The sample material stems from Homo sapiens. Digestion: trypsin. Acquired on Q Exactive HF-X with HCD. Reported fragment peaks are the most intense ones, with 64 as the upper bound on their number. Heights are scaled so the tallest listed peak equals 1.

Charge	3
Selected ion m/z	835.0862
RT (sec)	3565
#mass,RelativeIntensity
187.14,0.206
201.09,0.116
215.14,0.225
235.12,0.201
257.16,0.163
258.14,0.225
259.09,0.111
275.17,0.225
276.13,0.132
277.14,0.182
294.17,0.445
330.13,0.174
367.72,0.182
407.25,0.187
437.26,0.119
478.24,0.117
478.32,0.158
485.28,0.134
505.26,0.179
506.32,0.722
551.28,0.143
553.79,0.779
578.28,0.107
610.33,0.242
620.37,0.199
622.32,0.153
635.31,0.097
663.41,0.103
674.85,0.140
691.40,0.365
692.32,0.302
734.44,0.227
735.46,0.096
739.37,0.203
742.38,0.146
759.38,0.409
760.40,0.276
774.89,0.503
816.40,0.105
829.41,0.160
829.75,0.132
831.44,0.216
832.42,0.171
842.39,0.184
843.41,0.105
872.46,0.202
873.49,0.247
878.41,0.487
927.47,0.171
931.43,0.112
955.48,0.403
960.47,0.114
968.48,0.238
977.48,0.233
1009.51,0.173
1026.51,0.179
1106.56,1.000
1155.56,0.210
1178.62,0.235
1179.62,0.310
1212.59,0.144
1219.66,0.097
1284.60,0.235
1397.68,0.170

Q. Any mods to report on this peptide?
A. Yes, modified as follows: trioxidation on C7.

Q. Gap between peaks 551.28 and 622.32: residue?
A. The step is 71.04; alanine (A) has residue mass 71.04 and matches it.

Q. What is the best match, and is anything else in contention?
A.
#1 HRLVNAC(+47.98)LAEELPHIHAFEQK | 90%

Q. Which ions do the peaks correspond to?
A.
- y2+, 275.17
- y4+, 551.28
- y5+, 622.32
- y6+, 759.38
- y7+, 872.46
- y8+, 1009.51
- y8++, 505.26
- y9+, 1106.56
- y9++, 553.79
- y10+, 1219.66
- y10++, 610.33
- y11++, 674.85
- y12++, 739.37
- y13++, 774.89
- y14++, 831.44
- b2+, 294.17
- b3+, 407.25
- b4+, 506.32
- b5+, 620.37
- b6+, 691.40
- b7+, 842.39
- b8+, 955.48
- b8++, 478.24
- b9+, 1026.51
- b10+, 1155.56
- b10++, 578.28
- b11+, 1284.60
- b12+, 1397.68
- b14++, 816.40
- y2-H2O+, 257.16
- y2-NH3+, 258.14
- b2-NH3+, 277.14
- b17-NH3++, 968.48
- a4+, 478.32
- p-NH3+++, 829.41
- internal AE, 201.09
- internal PH, 235.12
- internal EE, 259.09
- internal AEE, 330.13

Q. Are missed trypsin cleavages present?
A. Yes: after R2 (1 in all).